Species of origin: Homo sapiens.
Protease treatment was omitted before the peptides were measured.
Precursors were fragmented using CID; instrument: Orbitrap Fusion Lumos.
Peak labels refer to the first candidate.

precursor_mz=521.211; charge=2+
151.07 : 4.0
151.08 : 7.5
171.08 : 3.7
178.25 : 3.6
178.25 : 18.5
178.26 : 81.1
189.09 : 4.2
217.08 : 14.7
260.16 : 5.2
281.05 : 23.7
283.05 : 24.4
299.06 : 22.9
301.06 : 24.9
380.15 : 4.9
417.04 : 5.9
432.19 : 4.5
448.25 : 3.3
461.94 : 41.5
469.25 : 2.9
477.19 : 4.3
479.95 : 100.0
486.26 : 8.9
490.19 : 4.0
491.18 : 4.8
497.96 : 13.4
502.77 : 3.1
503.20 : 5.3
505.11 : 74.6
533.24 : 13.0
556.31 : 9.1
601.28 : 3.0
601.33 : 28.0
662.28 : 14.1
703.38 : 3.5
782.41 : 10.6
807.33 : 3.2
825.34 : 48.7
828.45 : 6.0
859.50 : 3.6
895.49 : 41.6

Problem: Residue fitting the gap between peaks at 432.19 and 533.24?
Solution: The gap comes to 101.05. The residue that fits is threonine (T), residue mass 101.05.

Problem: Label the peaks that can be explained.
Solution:
y3 +HEF 432.19
y4 +T 533.24
y5 +E 662.28
y6 +Y 825.34
b2 +TD 217.08
b3 +Y 380.15
y6-18 807.33
b4-18 491.18
a2 189.09

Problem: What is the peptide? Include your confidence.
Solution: TDYETHEF
Estimated confidence: 99%

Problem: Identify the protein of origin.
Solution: Beta-sarcoglycan (SGCB, Q16585), residues 182 to 189.

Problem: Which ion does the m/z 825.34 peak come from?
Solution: m/z 825.34 = y6; the last 6 residues (YETHEF), charge 1+.

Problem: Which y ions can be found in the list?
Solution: y3, y4, y5 and y6.